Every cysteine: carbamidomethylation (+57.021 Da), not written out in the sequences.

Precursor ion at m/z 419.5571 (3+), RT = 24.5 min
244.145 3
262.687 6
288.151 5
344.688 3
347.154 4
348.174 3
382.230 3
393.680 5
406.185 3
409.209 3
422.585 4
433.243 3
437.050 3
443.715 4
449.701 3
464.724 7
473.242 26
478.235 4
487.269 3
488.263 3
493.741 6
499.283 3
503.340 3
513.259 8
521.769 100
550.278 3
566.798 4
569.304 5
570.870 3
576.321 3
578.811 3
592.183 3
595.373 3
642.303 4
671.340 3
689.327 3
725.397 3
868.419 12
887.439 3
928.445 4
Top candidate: TLPQEIREDR
Confidence: confident
Chemical formula: C52H89N17O19
Precursor error: -2.1 ppm
Share of listed intensity explained: 60%
Cleavages seen: 5 of 9
Protein's organism: Candidatus Lokiarchaeum
Observed mass: 1255.649 Da
Order not fixed by the main ion series: T1-L2, R7-R10
Assigned peaks: [(288.151, "y4(2+)"), (344.688, "y5(2+)"), (409.209, "y6(2+)"), (473.242, "y7(2+)"), (521.769, "y8(2+)"), (671.340, "y5-NH3"), (928.445, "y7-NH3"), (464.724, "y7-NH3(2+)"), (513.259, "y8-NH3(2+)"), (569.304, "y9-H2O(2+)")]

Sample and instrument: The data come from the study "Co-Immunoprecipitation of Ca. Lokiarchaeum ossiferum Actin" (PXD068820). Source organism: Candidatus Lokiarchaeum ossiferum. Experimental condition: material: formaldehyde-crosslinked cell lysate; treatment: anti-Lokiactin antibody pull-down; extract: immunoprecipitation, on-bead digest. The proteins had been digested by trypsin. Which instrument? timsTOF HT.